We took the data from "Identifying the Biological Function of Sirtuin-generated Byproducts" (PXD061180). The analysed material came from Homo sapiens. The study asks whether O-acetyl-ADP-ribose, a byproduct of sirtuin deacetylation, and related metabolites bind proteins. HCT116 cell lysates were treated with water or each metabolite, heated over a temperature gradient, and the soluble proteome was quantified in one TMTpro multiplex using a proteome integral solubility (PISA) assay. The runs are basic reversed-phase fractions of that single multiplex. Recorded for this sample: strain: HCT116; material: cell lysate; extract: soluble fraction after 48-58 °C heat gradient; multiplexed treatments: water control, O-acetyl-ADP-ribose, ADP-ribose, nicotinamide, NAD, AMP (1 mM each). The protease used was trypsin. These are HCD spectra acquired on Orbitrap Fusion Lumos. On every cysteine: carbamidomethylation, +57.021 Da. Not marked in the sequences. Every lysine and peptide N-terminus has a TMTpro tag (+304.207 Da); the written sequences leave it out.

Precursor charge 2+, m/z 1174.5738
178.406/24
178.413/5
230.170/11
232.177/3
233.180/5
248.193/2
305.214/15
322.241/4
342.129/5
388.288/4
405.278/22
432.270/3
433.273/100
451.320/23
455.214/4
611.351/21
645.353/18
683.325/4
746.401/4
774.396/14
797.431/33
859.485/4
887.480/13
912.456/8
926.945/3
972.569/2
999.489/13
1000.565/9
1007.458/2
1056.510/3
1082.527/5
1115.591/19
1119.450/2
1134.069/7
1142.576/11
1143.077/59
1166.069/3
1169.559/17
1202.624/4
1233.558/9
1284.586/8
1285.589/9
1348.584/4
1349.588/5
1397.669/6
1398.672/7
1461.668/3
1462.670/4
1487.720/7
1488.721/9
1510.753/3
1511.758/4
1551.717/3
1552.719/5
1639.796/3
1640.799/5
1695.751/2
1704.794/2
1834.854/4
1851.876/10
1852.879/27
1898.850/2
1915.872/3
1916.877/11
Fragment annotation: 451.320 y1 +K, 611.351 y2 +C, 797.431 y3 +W, 912.456 y4 +D, 999.489 y5 +S, 1233.558 y7 +SM[+15.9949], 1348.584 y8 +D, 1461.668 y9 +L, 1915.872 y13, 433.273 b1 +Q, 645.353 b3 +PD, 774.396 b4 +E, 887.480 b5 +L, 1000.565 b6 +L, 1115.591 b7 +D, 1202.624 b8 +S, 1551.717 b11 +M[+15.9949]SD, 1082.527 y6-64, 1169.559 y7-64, 1284.586 y8-64, 1397.669 y9-64, 1510.753 y10-64, 1639.796 y11-64, 1851.876 y13-64, 1898.850 y13-17, 1487.720 b11-64, 405.278 a1, 746.401 a4, 859.485 a5, 972.569 a6, 1142.576 p-64^2, 1166.069 p-17^2, 342.129 internal PDE, 455.214 internal PDEL, 683.325 internal PDELLD, 305.214 tag ion, 1285.589 y8-64 13C, 1349.588 y8 13C, 1398.672 y9-64 13C, 1462.670 y9 13C, 1488.721 b11-64 13C, 1511.758 y10-64 13C, 1552.719 b11 13C, 1640.799 y11-64 13C
Putative peptide: QPDELLDSM[+15.9949]SDWCK (99%)
Modified residues: oxidation on M9
Molecular formula: C88[13C]14H160N20[15N]4O34S2
Monoisotopic mass: 2347.1321 Da
Precursor mass error: +0.4 ppm
Share of listed intensity explained: 72%